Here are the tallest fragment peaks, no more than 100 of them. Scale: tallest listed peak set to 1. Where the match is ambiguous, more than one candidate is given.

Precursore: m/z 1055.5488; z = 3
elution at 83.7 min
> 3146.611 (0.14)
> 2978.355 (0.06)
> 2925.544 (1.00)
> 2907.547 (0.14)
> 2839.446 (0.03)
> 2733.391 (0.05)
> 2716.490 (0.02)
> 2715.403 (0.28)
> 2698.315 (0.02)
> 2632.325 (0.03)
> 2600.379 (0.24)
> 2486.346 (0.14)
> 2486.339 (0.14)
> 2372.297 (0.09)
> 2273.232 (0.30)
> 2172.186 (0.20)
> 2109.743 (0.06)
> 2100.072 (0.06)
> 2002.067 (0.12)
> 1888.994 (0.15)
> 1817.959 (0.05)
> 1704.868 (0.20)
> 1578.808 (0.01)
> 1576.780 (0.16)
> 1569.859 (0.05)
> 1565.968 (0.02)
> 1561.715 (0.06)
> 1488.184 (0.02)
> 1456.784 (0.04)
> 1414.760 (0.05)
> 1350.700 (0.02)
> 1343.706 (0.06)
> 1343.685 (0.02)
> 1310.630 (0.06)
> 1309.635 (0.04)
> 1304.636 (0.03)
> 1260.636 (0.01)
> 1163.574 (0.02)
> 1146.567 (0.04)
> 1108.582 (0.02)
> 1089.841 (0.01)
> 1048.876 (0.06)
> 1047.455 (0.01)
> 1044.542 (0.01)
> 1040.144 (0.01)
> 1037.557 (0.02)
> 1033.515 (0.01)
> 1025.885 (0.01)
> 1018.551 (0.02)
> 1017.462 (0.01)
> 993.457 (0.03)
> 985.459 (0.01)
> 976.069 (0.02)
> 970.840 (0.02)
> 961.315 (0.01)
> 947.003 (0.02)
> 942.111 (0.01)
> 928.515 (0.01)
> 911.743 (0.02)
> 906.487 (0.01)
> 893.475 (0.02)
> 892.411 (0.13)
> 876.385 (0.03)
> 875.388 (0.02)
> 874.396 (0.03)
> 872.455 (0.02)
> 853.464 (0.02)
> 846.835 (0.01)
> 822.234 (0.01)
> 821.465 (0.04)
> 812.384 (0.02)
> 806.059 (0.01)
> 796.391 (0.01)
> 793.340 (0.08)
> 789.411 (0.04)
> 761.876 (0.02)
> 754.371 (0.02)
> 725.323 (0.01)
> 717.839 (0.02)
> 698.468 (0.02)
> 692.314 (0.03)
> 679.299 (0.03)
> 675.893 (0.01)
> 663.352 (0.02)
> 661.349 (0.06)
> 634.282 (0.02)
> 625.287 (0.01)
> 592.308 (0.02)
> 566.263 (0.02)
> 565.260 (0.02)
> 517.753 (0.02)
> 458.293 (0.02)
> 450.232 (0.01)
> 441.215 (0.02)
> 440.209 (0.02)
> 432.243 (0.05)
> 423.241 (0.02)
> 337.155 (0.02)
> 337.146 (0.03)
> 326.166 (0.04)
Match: [Gln->pyro-Glu]-QQPLDNNVTGIIALKPAVYEEVQQTPSTK (confident, 99%)
Elemental formula: C140H226N36O47; Monoisotopic mass: 3163.6401 Da; Precursor mass error: -4.9 ppm; Backbone bonds with an ion: 19 of 28; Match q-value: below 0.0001; Observed mass: 3163.625 Da; Residues whose order the peaks leave open: Q1-Q2, G10-I11, P16-V18, E20-V22, P26-K29
Fragment annotation: 337.155 is b3; 432.243 is y4; 440.209 is internal-PLDN; 450.232 is b4; 565.260 is b5; 661.349 is y6; 679.299 is b6; 789.411 is y7; 793.340 is b7; 874.396 is b8-H2O; 875.388 is b8-NH3; 876.385 is b8-NH3 isotope; 892.411 is b8; 928.515 is b18++; 993.457 is b9; 1146.567 is y10; 1163.574 is b11; 1309.635 is y11; 1310.630 is y11 isotope; 1414.760 is y26++; 1576.780 is y14; 1704.868 is y15; 1817.959 is y16; 1888.994 is y17; 2002.067 is y18; 2172.186 is y20; 2273.232 is y21; 2372.297 is y22; 2486.346 is y23; 2600.379 is y24; 2632.325 is b24; 2715.403 is y25; 2733.391 is b25; 2907.547 is y27-H2O; 2925.544 is y27

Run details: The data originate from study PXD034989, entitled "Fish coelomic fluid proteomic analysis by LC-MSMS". Proteins were cut into peptides with trypsin. Source instrument: timsTOF Pro.